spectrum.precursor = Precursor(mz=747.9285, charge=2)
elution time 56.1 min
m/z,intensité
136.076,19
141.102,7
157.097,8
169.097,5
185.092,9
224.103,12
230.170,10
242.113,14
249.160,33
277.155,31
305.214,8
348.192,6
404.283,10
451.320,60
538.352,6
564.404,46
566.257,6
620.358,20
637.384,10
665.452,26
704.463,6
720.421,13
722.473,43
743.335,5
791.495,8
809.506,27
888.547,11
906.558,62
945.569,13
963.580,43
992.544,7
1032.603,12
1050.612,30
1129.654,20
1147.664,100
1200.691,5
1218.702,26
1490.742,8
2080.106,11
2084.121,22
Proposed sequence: YLAPSGPSGTLK(tmtpro) [0.99]
Modified residues: a TMTpro tag on K12
Precursor error: +0.7 ppm
Matched intensity: 84%
Backbone bonds with an ion: 10 of 11
From protein: Fascin (Fscn1, P85845)
Location: 230-241
Observed mass: 1493.842 Da
Order not shown by the fragments: Y1-L2
What each peak is: [(136.076, "Imm-Y"), (141.102, "internal AP-CO"), (157.097, "internal PS-CO"), (169.097, "internal AP"), (185.092, "internal PS"), (224.103, "internal PSG-H2O"), (242.113, "internal PSG"), (249.160, "a2+"), (277.155, "b2+"), (305.214, "whole tag"), (348.192, "b3+"), (451.320, "y1+"), (564.404, "y2+"), (665.452, "y3+"), (704.463, "y4-H2O+"), (722.473, "y4+"), (791.495, "y5-H2O+"), (809.506, "y5+"), (888.547, "y6-H2O+"), (906.558, "y6+"), (945.569, "y7-H2O+"), (963.580, "y7+"), (1032.603, "y8-H2O+"), (1050.612, "y8+"), (1129.654, "y9-H2O+"), (1147.664, "y9+"), (1200.691, "y10-H2O+"), (1218.702, "y10+")]

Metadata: Sample source (organism): Rattus norvegicus. Conditions of this sample: material: hippocampus; time: young adult (8 weeks old at start); tmt mix: ethanol gavage and water gavage rats; fraction: 2. Proteolytic enzyme: trypsin. Spectra from Q Exactive HF.